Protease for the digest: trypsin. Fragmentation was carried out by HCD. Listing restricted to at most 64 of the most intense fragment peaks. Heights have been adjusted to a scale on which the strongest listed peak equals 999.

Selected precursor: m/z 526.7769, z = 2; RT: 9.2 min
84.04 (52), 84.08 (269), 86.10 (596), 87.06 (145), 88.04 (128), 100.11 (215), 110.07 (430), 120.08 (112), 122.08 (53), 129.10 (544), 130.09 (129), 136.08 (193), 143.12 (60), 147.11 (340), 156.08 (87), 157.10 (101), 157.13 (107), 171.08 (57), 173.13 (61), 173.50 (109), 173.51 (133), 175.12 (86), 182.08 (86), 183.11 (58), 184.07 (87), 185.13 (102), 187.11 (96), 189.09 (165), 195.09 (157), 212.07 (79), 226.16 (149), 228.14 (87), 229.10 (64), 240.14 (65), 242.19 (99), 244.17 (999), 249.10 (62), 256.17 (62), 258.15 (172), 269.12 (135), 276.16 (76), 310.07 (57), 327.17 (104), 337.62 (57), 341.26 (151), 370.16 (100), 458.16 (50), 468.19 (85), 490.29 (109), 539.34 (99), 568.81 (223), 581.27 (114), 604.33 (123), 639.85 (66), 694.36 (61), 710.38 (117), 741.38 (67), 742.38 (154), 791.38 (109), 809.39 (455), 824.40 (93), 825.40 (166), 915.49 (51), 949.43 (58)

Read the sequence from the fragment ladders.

Charge 2+ and m/z 526.7769 put the neutral mass of the precursor at 1051.539 Da.

Reading from the C-terminal end, the y series starts at water plus a proton (19.018):
y1 147.11: +128.09 = K
y2 244.17: +97.06 = P
y ion 915.49: +671.32 = residues not identified by this step
From the last y ion to the intact peptide (MH+): 137.06 = H

b ladder, read from the N-terminal end, beginning with a proton (1.007):
b2 195.09: +194.08 = tentatively G + H, order unknown
b ion 468.19: +273.10 = tentatively C(+57.02) + L/I, or S + W, order unknown
b ion 581.27: +113.08 = L/I
b ion 694.36: +113.09 = L/I
b ion 809.39: +115.03 = D
Delta mass, final b ion to full peptide (MH+ minus water): 225.15 = tentatively K + P, order unknown

Given the precursor mass, the b ion at 195.09 and the y ion at 915.49 break bonds that are 57.03 apart: G

Partial sequence: HG[gap 273.10]LLDPK. Leu and Ile weigh the same, so both are written L.

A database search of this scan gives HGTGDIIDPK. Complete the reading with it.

273.10 = TGD (calculated 273.096)
The peptide's calculated mass is 1051.530 Da.

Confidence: very strong, 99%
Labelled peaks: 147.11 = y1, 244.17 = y2, 915.49 = y9, 195.09 = b2, 468.19 = b5, 581.27 = b6, 694.36 = b7, 809.39 = b8, 129.10 = y1-H2O, 130.09 = y1-NH3, 226.16 = y2-H2O, 791.38 = b8-H2O, 84.08 = K-NH3 immonium, 86.10 = L/I immonium, 88.04 = D immonium, 110.07 = H immonium